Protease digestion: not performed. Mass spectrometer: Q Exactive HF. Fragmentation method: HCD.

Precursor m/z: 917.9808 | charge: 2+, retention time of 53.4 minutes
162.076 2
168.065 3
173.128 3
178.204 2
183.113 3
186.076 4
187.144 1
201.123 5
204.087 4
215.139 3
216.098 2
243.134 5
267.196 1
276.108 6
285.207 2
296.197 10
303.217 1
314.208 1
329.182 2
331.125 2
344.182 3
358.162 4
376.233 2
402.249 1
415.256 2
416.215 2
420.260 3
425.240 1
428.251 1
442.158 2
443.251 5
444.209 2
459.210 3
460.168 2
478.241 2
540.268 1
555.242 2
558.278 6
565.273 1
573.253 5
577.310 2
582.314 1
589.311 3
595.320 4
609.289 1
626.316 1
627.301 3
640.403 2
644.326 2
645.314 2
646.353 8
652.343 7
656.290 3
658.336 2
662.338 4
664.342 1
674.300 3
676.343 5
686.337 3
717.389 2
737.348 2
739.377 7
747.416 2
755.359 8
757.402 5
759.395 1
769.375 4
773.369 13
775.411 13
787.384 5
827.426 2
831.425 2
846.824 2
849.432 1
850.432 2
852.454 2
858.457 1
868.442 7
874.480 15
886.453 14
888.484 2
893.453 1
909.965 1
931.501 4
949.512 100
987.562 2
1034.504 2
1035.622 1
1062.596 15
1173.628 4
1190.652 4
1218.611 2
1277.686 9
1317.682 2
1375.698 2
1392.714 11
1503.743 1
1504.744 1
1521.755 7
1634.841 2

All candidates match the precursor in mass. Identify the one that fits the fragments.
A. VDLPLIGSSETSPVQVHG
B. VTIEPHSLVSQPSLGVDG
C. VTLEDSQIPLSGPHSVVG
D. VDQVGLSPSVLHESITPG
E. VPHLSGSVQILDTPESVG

Selected: C, VTLEDSQIPLSGPHSVVG. The b and y ion matches total 2 for A, 9 for B, 19 for C, 1 for D and 1 for E.

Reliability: very strong, 99%
Fragment assignments:
* 173.13 = a(2)
* 183.11 = b(2)-H2O
* 187.14 = TL-CO internal
* 201.12 = b(2)
* 215.14 = TL internal
* 216.10 = SQ internal
* 243.13 = LE internal
* 296.20 = b(3)-H2O
* 314.21 = b(3)
* 329.18 = SQI internal
* 331.13 = DSQ internal
* 344.18 = TLE internal
* 358.16 = LED internal
* 415.26 = a(4)
* 425.24 = b(4)-H2O
* 443.25 = b(4)
* 444.21 = DSQI internal
* 459.21 = TLED internal
* 460.17 = EDSQ internal
* 540.27 = b(5)-H2O
* 558.28 = b(5)
* 577.31 = y(6)-H2O
* 589.31 = PLSGPH internal
* 595.32 = y(6)
* 627.30 = b(6)-H2O
* 645.31 = b(6)
* 652.34 = y(7)
* 739.38 = y(8)
* 755.36 = b(7)-H2O
* 773.37 = b(7)
* 852.45 = y(9)
* 858.46 = a(8)
* 868.44 = y(17)(2+)
* 886.45 = b(8)
* 931.50 = y(10)-H2O
* 949.51 = y(10)
* 1062.60 = y(11)
* 1173.63 = y(12)-NH3
* 1190.65 = y(12)
* 1277.69 = y(13)
* 1375.70 = y(14)-NH3
* 1392.71 = y(14)
* 1503.74 = y(15)-H2O
* 1504.74 = y(15)-NH3
* 1521.76 = y(15)
* 1634.84 = y(16)